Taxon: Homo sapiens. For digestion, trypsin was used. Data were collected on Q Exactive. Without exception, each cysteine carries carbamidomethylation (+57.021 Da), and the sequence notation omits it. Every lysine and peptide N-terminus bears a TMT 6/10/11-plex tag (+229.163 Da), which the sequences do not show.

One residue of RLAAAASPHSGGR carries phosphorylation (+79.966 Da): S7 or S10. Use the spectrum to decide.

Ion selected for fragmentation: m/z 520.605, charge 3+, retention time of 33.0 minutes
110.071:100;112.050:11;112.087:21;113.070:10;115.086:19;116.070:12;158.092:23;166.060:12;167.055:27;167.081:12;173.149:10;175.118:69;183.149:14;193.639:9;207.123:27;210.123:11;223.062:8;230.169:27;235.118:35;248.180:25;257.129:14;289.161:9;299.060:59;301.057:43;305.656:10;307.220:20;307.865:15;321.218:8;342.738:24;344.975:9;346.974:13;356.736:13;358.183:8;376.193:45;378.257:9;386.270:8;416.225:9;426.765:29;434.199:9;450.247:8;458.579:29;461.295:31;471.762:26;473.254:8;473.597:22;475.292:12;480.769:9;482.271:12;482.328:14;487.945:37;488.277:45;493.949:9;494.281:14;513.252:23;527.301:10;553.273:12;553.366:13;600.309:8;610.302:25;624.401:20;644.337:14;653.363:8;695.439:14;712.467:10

The answer is S7, corresponding to RLAAAAS(ph)PHSGGR. Evidence: y4 at 376.193, y5 at 513.252 and y6 at 610.302. Fits S7. Does not fit S10.

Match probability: 0.99
Peak labels: 110.071 is H immonium, 112.087 is R-NH3 immonium, 158.092 is y1-NH3, 175.118 is y1, 193.639 is b1 2+, 207.123 is int. PH-CO, 230.169 is tag ion, 235.118 is int. PH, 257.129 is y5 2+, 289.161 is y3, 305.656 is y6 2+, 321.218 is b4 2+, 356.736 is b5 2+, 358.183 is y4-H2O, 376.193 is y4, 386.270 is b1, 426.765 is b7-H3PO4 2+, 475.292 is b8-H3PO4 2+, 482.328 is b2-NH3, 487.945 is precursor-H3PO4 3+, 488.277 is precursor-H3PO4 3+ 13C, 513.252 is y5, 553.366 is b3-NH3, 610.302 is y6, 624.401 is b4-NH3, 695.439 is b5-NH3, 712.467 is b5